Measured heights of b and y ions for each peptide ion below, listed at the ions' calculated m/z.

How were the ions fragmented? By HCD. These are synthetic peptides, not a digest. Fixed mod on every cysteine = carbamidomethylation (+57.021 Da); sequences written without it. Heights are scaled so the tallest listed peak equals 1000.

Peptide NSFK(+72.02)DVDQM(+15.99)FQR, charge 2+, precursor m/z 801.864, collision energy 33
175.119|704 y1;
202.082|417 b2;
303.178|191 y2;
349.151|554 b3;
450.246|303 y3;
549.267|76 b4;
597.281|178 y4;
627.793|66 y9++;
664.294|62 b5;
701.327|24 y10++;
725.340|398 y5;
763.362|22 b6;
840.367|684 y6;
939.435|442 y7;
1054.462|1000 y8;
1254.578|457 y9;
1401.647|81 y10

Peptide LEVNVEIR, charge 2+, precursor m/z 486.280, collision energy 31
175.119|828 y1;
243.134|783 b2;
258.661|20 y4++;
288.203|220 y2;
315.682|26 y5++;
342.202|101 b3;
365.216|39 y6++;
417.246|168 y3;
456.245|29 b4;
516.314|140 y4;
555.314|9 b5;
630.357|477 y5;
684.356|20 b6;
729.425|1000 y6;
858.468|378 y7

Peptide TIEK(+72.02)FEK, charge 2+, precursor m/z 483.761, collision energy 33
147.113|286 y1;
215.139|210 b2;
276.155|113 y2;
312.174|8 y4++;
423.224|333 y3;
433.237|28 y6++;
544.298|12 b4;
623.340|252 y4;
752.383|1000 y5;
865.467|145 y6

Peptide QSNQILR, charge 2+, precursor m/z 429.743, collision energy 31
175.119|1000 y1;
216.098|135 b2;
265.176|3 y4++;
288.203|946 y2;
330.141|176 b3;
365.714|29 y6++;
401.287|627 y3;
458.199|8 b4;
529.346|228 y4;
571.283|42 b5;
643.389|446 y5;
730.421|335 y6

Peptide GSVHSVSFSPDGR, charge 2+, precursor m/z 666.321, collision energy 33
175.119|94 y1;
232.140|590 y2;
244.129|15 b3;
381.188|249 b4;
444.220|76 y4;
468.220|130 b5;
531.252|92 y5;
544.760|330 y10++;
567.289|52 b6;
654.321|48 b7;
678.321|135 y6;
765.353|635 y7;
801.389|24 b8;
864.421|457 y8;
888.421|22 b9;
951.453|1000 y9;
1088.512|207 y10;
1100.501|22 b11

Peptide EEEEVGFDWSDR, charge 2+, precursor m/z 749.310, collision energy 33
175.119|243 y1;
259.092|401 b2;
290.146|26 y2;
377.178|80 y3;
388.135|83 b3;
517.178|55 b4;
563.257|383 y4;
678.284|187 y5;
825.353|141 y6;
882.374|1000 y7;
981.442|396 y8;
1110.485|156 y9;
1239.528|144 y10

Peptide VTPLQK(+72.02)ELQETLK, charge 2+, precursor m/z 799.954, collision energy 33
147.113|177 y1;
201.123|156 b2;
260.197|107 y2;
298.176|26 b3;
361.245|158 y3;
411.260|23 b4;
490.287|152 y4;
491.284|17 b8++;
530.798|15 y8++;
539.319|134 b5;
594.827|134 y9++;
618.346|182 y5;
651.369|47 y10++;
699.896|1000 y11++;
731.430|247 y6;
739.435|10 b6;
750.419|105 y12++;
860.472|406 y7;
868.477|12 b7;
1060.589|611 y8;
1188.647|445 y9;
1301.731|208 y10;
1398.784|349 y11;
1499.832|8 y12

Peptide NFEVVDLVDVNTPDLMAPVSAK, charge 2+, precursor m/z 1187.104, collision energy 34
147.113|91 y1;
218.150|88 y2;
262.119|655 b2;
305.182|236 y3;
391.161|972 b3;
490.230|483 b4;
501.303|1000 y5;
572.340|528 y6;
589.298|137 b5;
703.381|211 y7;
704.325|178 b6;
816.465|194 y8;
817.409|117 b7;
1028.544|419 y10;
1129.592|102 y11;
1243.635|270 y12;
1244.616|105 b11;
1342.703|140 y13;
1457.730|169 y14;
1556.799|121 y15

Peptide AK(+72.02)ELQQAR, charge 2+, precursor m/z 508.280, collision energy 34
175.119|532 y1;
246.156|104 y2;
272.160|297 b2;
374.215|80 y3;
401.203|109 b3;
472.762|82 y7++;
502.273|227 y4;
615.357|475 y5;
744.400|1000 y6